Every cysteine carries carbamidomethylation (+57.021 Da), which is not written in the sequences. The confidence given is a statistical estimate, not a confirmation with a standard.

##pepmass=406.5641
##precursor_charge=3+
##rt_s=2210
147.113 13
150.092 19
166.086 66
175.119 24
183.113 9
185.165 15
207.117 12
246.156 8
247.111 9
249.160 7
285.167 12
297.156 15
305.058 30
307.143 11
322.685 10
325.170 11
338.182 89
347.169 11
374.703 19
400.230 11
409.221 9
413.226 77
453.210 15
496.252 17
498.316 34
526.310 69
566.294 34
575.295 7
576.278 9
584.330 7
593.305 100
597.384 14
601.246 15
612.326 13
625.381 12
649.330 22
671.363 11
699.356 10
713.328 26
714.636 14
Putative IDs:
1. RQQLVPSYAR (99%)
PTMs: none
Elemental formula: C53H88N18O15
Precursor mass error: +2.3 ppm
Matched intensity: 46%
Cleavages seen: 8 of 9
Neutral mass: 1216.670 Da
Residues the ladder does not order: R1-Q2
Fragment ions: {"175.119": "y1 +R", "246.156": "y2 +A", "409.221": "y3 +Y", "496.252": "y4 +S", "593.305": "y5 +P", "297.156": "y5 2+", "285.167": "b2 +RQ", "413.226": "b3 +Q", "207.117": "b3 2+", "526.310": "b4 +L", "625.381": "b5 +V", "575.295": "y5-H2O", "576.278": "y5-NH3", "498.316": "a4", "597.384": "a5"}

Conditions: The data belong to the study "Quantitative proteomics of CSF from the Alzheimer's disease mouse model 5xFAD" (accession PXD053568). Material from Mus musculus was analysed. The sample: material: cerebrospinal fluid. The protease used was trypsin. Precursors were fragmented using HCD; instrument: Q Exactive HF.